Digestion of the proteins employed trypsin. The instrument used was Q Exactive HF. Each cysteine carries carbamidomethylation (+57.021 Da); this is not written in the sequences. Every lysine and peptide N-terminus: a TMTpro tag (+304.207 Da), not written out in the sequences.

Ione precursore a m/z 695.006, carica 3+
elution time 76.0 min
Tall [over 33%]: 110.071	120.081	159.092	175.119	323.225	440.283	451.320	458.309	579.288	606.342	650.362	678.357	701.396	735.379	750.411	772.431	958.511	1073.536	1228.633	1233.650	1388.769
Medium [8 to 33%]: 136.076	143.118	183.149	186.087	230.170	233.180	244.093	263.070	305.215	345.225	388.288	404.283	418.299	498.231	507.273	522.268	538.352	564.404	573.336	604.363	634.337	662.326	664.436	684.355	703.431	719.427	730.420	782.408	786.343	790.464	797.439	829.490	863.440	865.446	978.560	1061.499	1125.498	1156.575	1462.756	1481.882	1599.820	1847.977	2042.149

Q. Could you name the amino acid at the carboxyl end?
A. The residue is arginine (R).

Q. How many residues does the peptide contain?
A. It has 16 residues.

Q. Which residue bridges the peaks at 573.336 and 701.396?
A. Gap: 128.060 | Match: glutamine (Q) | Residue mass: 128.059

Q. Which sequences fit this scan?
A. GCGVGQM[Oxidation]DWAQDLGLR [99%]

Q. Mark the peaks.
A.
mz,ion
159.092,imm(W)
175.119,y1
305.215,intact tag
345.225,y3
458.309,y4
522.268,b2
573.336,y5
579.288,b3
650.362,a4
678.357,b4
701.396,y6
735.379,b5
772.431,y7
863.440,b6
958.511,y8
1061.499,b8-CH4SO
1073.536,y9
1125.498,b8
1156.575,y10-CH4SO
Likely co-fragmented peptide: DTYLDTQIVGQTGVIR (3+), giving b3 684.355, y7 730.420, b4 797.439, y8 829.490